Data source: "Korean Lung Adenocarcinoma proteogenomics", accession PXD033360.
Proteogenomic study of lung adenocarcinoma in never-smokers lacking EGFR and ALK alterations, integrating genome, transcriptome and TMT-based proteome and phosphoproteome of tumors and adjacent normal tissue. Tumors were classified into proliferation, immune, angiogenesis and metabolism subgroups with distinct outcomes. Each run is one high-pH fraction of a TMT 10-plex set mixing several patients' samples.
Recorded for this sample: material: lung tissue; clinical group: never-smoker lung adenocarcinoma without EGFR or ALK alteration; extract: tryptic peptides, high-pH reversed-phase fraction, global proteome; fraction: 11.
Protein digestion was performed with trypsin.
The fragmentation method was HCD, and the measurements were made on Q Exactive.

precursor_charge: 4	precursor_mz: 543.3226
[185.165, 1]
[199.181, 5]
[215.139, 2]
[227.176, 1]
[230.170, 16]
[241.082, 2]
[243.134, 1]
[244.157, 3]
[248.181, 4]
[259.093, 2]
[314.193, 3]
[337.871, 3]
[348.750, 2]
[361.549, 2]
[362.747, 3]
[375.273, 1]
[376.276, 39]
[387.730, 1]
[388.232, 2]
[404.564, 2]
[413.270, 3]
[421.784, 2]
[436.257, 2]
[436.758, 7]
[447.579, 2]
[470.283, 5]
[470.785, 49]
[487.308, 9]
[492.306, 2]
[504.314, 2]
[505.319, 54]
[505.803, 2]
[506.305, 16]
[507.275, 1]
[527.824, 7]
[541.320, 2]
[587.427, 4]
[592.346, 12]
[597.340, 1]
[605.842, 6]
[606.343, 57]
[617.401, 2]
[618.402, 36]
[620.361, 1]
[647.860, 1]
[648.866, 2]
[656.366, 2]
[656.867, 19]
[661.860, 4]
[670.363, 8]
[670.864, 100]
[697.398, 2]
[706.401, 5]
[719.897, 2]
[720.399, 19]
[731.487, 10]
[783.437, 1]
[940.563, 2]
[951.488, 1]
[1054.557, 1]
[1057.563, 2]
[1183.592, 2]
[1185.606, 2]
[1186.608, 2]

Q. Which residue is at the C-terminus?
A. Lysine, written K.

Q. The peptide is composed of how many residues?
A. 13 amino acid residues.

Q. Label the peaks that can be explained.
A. 376.28 (y1) | 505.32 (y2) | 618.40 (y3) | 731.49 (y4) | 587.43 (b1) | 362.75 (b2(2+)) | 413.27 (b3(2+)) | 940.56 (b4) | 470.79 (b4(2+)) | 314.19 (b4(3+)) | 506.31 (b5(2+)) | 337.87 (b5(3+)) | 361.55 (b6(3+)) | 606.34 (b7(2+)) | 404.56 (b7(3+)) | 670.86 (b8(2+)) | 447.58 (b8(3+)) | 720.40 (b9(2+)) | 487.31 (y2-H2O) | 244.16 (y2-H2O(2+)) | 597.34 (b7-H2O(2+)) | 661.86 (b8-H2O(2+)) | 199.18 (int. LL-CO) | 215.14 (int. LE-CO) | 227.18 (int. LL) | 241.08 (int. EE-H2O) | 243.13 (int. LE) | 259.09 (int. EE) | 230.17 (tag ion)

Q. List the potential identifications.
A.
- [TMT6plex]-K[TMT6plex]HTDAAEEVLLEK[TMT6plex] (99%)

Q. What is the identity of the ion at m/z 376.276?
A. m/z 376.276 represents y1, namely the last residue (K), charge 1+.

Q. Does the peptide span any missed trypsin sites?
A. 1, on the C-terminal side of K1.

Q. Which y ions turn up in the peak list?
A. y1, y2, y3 and y4.

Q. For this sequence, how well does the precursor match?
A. The mass error is 0.0 ppm, as the calculated m/z is 543.3226.